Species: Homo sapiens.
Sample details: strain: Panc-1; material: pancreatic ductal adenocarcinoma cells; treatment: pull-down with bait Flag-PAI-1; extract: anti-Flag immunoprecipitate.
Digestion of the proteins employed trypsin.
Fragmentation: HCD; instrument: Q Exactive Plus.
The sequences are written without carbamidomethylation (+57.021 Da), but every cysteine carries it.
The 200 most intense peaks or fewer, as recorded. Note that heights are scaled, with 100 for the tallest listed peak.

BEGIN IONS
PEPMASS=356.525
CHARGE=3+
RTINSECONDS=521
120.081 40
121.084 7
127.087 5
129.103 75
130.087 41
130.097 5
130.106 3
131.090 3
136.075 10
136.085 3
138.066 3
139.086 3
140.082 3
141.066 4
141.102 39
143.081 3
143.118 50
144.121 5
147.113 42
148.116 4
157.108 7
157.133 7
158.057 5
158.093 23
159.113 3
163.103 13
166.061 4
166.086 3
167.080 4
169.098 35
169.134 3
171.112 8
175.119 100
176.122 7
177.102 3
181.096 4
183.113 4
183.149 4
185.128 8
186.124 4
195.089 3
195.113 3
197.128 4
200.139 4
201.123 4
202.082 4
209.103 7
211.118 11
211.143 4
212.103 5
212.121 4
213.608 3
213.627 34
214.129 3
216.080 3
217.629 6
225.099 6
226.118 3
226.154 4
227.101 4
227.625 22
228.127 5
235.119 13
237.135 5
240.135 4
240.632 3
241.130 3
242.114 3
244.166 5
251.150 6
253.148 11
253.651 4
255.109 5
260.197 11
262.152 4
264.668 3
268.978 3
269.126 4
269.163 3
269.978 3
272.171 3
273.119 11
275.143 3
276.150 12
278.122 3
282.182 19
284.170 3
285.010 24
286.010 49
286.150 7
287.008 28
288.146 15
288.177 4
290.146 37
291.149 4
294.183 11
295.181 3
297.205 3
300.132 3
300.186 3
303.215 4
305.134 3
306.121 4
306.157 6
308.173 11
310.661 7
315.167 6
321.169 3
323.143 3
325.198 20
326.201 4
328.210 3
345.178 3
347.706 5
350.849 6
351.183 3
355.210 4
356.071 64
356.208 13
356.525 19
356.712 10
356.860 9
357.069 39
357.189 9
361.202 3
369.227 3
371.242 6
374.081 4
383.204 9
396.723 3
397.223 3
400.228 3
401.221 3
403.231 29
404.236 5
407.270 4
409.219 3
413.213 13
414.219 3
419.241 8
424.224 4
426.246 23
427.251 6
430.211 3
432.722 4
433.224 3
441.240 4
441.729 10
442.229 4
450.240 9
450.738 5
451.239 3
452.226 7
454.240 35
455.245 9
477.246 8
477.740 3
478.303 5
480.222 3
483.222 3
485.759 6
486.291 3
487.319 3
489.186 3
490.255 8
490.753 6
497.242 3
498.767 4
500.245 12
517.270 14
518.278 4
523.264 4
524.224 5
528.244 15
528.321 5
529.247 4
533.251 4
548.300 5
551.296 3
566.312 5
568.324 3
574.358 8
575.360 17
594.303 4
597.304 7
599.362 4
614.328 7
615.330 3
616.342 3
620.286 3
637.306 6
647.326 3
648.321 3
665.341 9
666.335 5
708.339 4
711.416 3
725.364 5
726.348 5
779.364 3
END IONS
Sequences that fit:
1) [+26.0157]-AAREPNIDR	0.90
Modified residues: an acetaldehyde adduct on the N-terminus
Matched intensity: 35%
Peak assignments:
141.102	a2+
157.108	y1-H2O+
158.093	y1-NH3+
163.103	b3++
169.098	b2+
175.119	y1+
176.122	y1+ isotope
227.625	b4++
228.127	b4++ isotope
273.119	y2-NH3+
276.150	b5++
290.146	y2+
291.149	y2+ isotope
297.205	a3+
308.173	b3-NH3+
325.198	b3+
326.201	b3+ isotope
350.849	p-NH3+++
351.183	p-NH3+++ isotope
356.525	p+++
356.860	p+++ isotope
357.189	internal ARE
383.204	internal REP
403.231	y3+
404.236	y3+ isotope
426.246	a4+
427.251	a4+ isotope
441.729	y7-NH3++
442.229	y7-NH3++ isotope
450.240	y7++
450.738	y7++ isotope
451.239	y7++ 2nd isotope
454.240	b4+
455.245	b4+ isotope
477.246	y8-NH3++
485.759	y8++
500.245	y4-NH3+
517.270	y4+
518.278	y4+ isotope
551.296	b5+
597.304	y5-NH3+
614.328	y5+
615.330	y5+ isotope
647.326	b6-H2O+
665.341	b6+
725.364	y6-H2O+
726.348	y6-NH3+